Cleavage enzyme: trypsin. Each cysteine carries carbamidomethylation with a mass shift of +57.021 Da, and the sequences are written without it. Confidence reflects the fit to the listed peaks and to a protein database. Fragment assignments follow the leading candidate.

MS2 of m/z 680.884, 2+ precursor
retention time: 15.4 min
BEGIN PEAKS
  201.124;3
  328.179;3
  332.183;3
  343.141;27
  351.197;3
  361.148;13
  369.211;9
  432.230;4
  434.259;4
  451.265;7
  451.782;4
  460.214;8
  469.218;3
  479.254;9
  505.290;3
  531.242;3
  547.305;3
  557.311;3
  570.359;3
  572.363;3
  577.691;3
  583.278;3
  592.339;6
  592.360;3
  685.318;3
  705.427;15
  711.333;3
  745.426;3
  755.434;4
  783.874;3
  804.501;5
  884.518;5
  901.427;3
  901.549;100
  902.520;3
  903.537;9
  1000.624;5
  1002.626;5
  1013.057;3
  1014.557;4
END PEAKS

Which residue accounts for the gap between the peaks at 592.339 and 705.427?
The spacing of 113.088 matches leucine or isoleucine (L/I), whose residue mass is 113.084.

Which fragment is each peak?
| m/z | ion |
|---|---|
| 479.25 | y4 |
| 592.34 | y5 +I |
| 705.43 | y6 +L |
| 804.50 | y7 +V |
| 901.55 | y8 +P |
| 1000.62 | y9 +V |
| 201.12 | b2 +LS |
| 361.15 | b3 +C |
| 460.21 | b4 +V |
| 884.52 | y8-NH3 |
| 343.14 | b3-H2O |
| 570.36 | internal PVLIF |

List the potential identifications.
LSCVPVLIFANK
Probability correct: 99%

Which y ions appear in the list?
y4, y5, y6, y7, y8 and y9.

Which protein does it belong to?
ADP-ribosylation factor-like protein 3 (Arl3, Q9WUL7), residues 116 to 127.